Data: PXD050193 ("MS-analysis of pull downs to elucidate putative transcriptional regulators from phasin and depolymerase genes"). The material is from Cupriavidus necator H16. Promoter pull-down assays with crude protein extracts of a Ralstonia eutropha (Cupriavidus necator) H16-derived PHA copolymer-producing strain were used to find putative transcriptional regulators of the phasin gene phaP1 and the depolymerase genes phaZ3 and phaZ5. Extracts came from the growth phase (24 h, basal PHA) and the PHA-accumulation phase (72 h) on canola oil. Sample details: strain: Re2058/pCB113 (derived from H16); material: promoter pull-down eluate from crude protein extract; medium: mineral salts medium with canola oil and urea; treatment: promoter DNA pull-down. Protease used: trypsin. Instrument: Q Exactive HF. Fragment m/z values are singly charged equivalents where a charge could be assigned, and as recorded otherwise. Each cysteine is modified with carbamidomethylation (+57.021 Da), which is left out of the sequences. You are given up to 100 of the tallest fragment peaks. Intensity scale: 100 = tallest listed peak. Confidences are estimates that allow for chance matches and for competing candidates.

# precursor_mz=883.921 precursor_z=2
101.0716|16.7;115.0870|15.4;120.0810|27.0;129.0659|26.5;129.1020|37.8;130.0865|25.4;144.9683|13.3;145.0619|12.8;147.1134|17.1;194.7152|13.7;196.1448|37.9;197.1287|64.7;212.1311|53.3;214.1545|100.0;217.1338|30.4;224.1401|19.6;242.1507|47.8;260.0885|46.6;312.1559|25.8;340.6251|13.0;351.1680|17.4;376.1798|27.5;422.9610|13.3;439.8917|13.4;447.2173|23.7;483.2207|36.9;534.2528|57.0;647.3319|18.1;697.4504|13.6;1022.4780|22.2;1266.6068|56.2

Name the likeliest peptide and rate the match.
#1 QLSGDPFNNFISANDK (confidence 0.99)

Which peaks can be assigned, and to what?
101.0716 (a1) | 120.0810 (Imm-F) | 129.1020 (y1-H2O) | 130.0865 (y1-NH3) | 145.0619 (internal SG) | 147.1134 (y1) | 214.1545 (a2) | 224.1401 (b2-H2O) | 242.1507 (b2) | 260.0885 (internal SGD) | 312.1559 (b3-NH3) | 376.1798 (y3) | 447.2173 (y4) | 483.2207 (b5-H2O) | 534.2528 (y5) | 647.3319 (y6) | 1022.4780 (y9) | 1266.6068 (y11)

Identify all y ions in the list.
y1, y3, y4, y5, y6, y9 and y11.